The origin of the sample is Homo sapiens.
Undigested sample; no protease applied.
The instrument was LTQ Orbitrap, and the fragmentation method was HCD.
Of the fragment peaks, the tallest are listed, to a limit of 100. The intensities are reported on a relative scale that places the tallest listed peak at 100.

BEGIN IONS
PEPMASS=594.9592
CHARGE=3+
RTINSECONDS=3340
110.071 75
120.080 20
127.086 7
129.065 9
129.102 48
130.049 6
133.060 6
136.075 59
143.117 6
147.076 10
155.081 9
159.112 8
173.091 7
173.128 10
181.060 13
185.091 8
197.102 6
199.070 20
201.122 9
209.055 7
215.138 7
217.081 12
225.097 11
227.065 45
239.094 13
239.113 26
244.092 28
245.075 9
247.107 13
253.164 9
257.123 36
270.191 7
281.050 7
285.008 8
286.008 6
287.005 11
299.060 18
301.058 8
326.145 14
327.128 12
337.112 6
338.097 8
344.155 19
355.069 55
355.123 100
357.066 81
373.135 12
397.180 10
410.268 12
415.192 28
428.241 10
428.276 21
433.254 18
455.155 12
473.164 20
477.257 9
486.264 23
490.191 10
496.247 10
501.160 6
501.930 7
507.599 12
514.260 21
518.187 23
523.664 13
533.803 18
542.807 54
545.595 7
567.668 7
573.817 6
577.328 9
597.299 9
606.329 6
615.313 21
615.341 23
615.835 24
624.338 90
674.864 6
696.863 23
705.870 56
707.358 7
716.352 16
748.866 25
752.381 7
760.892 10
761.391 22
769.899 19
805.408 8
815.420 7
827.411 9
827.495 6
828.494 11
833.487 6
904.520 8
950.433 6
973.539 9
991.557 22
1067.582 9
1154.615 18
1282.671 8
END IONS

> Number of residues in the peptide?
It contains 15 residues.

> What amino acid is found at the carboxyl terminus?
Threonine [T].

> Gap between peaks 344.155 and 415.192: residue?
A residue mass of 71.037, that of alanine (A), matches the observed gap of 71.037.

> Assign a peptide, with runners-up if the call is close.
EDQYYLRVTTVASHT
Conf.: 99%

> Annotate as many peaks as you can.
110.071 H immonium
129.065 y2++
136.075 Y immonium
173.128 internal VT-CO
197.102 internal SH-CO
201.122 internal VT
217.081 a2
225.097 internal SH
227.065 b2-H2O
239.113 y2-H2O
244.092 internal DQ
245.075 b2
257.123 y2
270.191 internal LR
326.145 y3-H2O
344.155 y3
355.123 b3-H2O
373.135 b3
397.180 y4-H2O
415.192 y4
433.254 internal YLR
477.257 y9-H2O++
486.264 y9++
496.247 y5-H2O
514.260 y5
518.187 b4-H2O
533.803 y10-H2O++
542.807 y10++
597.299 y6-H2O
615.313 y6
624.338 y11++
696.863 y12-H2O++
705.870 y12++
716.352 y7
760.892 y13-H2O++
761.391 y13-NH3++
769.899 y13++
815.420 y8
827.411 y14++
950.433 b7-H2O
1067.582 y10-NH3

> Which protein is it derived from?
Clusterin (CLU, P10909), residues 379 to 393.